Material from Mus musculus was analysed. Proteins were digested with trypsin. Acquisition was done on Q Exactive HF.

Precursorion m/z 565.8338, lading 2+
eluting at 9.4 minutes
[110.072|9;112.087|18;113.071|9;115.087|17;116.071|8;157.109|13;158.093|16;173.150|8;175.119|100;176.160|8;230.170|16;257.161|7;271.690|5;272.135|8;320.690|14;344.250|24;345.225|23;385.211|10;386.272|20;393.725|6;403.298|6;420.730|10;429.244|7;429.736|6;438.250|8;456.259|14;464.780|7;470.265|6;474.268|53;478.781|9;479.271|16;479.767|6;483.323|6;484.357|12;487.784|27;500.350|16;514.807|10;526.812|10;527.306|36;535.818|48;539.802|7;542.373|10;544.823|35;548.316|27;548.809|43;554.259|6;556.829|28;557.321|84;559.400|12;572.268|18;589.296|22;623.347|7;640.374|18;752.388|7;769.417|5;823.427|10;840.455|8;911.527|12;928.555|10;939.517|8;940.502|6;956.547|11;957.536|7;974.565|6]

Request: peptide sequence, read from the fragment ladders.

At charge 2+, a precursor m/z of 565.8338 gives a neutral mass of 1129.653 Da.

Stepping through the y ions from the C-terminus, beginning from water plus a proton (19.018):
y1 175.119: +156.101 = R
y3 345.225: +170.106 = maybe A + V, or G + L/I; order not shown
y4 474.268: +129.043 = E
y5 589.296: +115.028 = D
MH+ - last y ion: 541.36 = tentatively R + R, after taking off the terminal +229.16

b series, read from the N-terminus, starting from a proton (1.007):
b1 386.272: +385.265 = R with the terminal +229.16
b2 542.373: +156.101 = R
b? 956.547: +414.174 = an unassigned stretch
Spacing between the final b ion and MH+ minus water: 156.10 = R

Together the steps give [+229.1629]-RRDE(170.106 Da)R, with each open stretch written as its mass.

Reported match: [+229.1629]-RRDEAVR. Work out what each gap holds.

Gap 170.106 -> AV (170.106)
Peptide mass: 1129.652 Da (calculated).

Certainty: confident
Fragment assignments: y_1+ = 175.119 | precursor-NH3++ = 557.321 | y_4+ = 474.268 | precursor-H2O++ = 556.829 | y_3+ = 345.225 | y_5+ = 589.296 | b_1+ = 386.272 | immonium R-NH3 = 112.087 | b_3-NH3+ = 640.374 | y_5-NH3+ = 572.268 | tag ion = 230.170 | y_1-NH3+ = 158.093 | y_4-H2O+ = 456.259 | y_1-H2O+ = 157.109 | b_6+ = 956.547 | b_4-NH3++ = 385.211 | b_5-NH3++ = 420.730 | b_2+ = 542.373 | a_6+ = 928.555 | b_6++ = 478.781 | b_5-NH3+ = 840.455 | int(RD) = 272.135 | b_6-NH3+ = 939.517 | b_5++ = 429.244 | y_2-NH3+ = 257.161 | b_6-NH3++ = 470.265 | b_4++ = 393.725 | b_4-NH3+ = 769.417